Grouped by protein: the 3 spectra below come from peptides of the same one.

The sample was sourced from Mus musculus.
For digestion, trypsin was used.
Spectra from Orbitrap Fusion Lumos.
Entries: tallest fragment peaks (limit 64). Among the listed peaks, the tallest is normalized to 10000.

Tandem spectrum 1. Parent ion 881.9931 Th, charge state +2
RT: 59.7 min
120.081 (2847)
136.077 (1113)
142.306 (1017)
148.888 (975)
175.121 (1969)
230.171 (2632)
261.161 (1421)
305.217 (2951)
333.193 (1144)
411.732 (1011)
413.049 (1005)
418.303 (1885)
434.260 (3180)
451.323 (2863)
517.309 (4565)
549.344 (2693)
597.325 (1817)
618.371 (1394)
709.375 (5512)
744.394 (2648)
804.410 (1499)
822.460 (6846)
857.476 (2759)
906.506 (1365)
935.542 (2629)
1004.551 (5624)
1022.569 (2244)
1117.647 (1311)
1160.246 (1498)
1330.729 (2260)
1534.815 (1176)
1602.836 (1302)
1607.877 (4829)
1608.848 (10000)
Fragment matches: y1 +R (175.121), y3 +TG (333.193), y5 +LA (517.309), y8 +FLE (906.506), b1 +[TMTpro]-E (434.260), b2 +Y (597.325), b3 +F (744.394), b4 +I (857.476), b5 +F (1004.551), b6 +L (1117.647), immonium F (120.081), immonium Y (136.077), whole tag (305.217)
Leading candidate: [TMTpro]-EYFIFLELATGR
Confidence: almost certain

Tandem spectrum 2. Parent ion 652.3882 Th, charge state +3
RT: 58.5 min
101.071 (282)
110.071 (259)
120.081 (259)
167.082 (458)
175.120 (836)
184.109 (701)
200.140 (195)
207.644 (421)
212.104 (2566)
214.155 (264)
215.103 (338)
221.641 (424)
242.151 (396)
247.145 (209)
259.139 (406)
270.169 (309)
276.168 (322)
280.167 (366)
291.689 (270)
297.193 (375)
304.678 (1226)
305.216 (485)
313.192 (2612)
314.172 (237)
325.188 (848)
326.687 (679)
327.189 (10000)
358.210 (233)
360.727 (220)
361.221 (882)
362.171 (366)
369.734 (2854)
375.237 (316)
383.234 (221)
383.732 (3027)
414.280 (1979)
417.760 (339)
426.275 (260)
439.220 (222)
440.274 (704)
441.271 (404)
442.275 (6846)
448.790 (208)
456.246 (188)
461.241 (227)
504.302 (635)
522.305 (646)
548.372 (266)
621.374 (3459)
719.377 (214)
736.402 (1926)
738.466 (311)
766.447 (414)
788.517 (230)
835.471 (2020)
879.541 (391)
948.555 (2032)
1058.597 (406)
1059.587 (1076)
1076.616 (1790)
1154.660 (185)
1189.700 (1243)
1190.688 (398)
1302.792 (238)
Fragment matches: y1 +R (175.120), y2 +T (276.168), y3 +V (375.237), y4 +F (522.305), y5 +V (621.374), y6 +D (736.402), y7 +V (835.471), y8 +L (948.555), y9 +Q (1076.616), y10 +L (1189.700), y11 +I (1302.792), b1 +[TMTpro]-H (442.275), b1(2+) (221.641), b2(2+) +P (270.169), b3(2+) +N (327.189), b4(2+) +I (383.732), b5 +L (879.541), b5(2+) (440.274), b6(2+) +Q (504.302), y2-NH3 (259.139), y3-NH3 (358.210), y6-NH3 (719.377), y9-H2O (1058.597), y9-NH3 (1059.587), a1 (414.280), int. PN-CO (184.109), int. PN (212.104), int. LQ-CO (214.155), int. VD (215.103), int. LQ (242.151), int. VF (247.145), int. VDV (314.172), int. PNI (325.188), int. DVF (362.171), int. QLVD (456.246), int. VDVF (461.241), immonium Q (101.071), immonium H (110.071), immonium F (120.081), whole tag (305.216)
Leading candidate: [TMTpro]-HPNILQLVDVFVTR
Confidence: almost certain

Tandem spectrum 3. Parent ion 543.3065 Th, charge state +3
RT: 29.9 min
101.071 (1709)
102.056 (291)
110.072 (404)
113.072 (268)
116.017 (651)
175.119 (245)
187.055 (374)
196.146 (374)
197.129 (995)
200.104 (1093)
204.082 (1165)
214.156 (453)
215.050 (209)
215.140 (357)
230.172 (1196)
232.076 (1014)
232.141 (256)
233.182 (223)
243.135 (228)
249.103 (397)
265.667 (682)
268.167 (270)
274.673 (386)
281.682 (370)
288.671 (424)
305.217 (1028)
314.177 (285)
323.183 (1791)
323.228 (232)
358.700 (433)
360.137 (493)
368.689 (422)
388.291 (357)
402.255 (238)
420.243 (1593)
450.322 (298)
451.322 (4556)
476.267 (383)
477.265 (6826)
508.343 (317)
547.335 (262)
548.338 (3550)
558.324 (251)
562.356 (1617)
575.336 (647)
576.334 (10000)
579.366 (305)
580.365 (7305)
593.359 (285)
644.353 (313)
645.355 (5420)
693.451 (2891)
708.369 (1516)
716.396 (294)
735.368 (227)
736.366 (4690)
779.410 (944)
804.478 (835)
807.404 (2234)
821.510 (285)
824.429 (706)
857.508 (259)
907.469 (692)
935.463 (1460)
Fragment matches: y1 +K[TMTpro] (451.322), y2 +E (580.365), y3 +I (693.451), y4 +Q (821.510), b1 +[TMTpro]-D (420.243), b2 +G (477.265), b3 +V (576.334), b4 +C[Carbamidomethyl] (736.366), b5 +A (807.404), b6 +Q (935.463), y2-H2O (562.356), y2-H2O(2+) (281.682), y4-NH3 (804.478), y4-H2O(2+) (402.255), b3-H2O (558.324), a3 (548.338), a4 (708.369), a5 (779.410), a6 (907.469), int. AQ (200.104), int. C[Carbamidomethyl]A-CO (204.082), int. IE-CO (215.140), int. C[Carbamidomethyl]A (232.076), int. IE (243.135), int. C[Carbamidomethyl]AQ (360.137), immonium Q (101.071), immonium E (102.056), whole tag (305.217)
Leading candidate: [TMTpro]-DGVC[Carbamidomethyl]AQIEK[TMTpro]
Confidence: almost certain

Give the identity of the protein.
CaM kinase-like vesicle-associated protein (Camkv, Q3UHL1).

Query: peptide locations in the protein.
HPNILQLVDVFVTR (79-92), EYFIFLELATGR (94-105), DGVCAQIEK (298-306).

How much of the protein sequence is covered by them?
Residues covered: 35; residues in the protein: 512; coverage: 7%.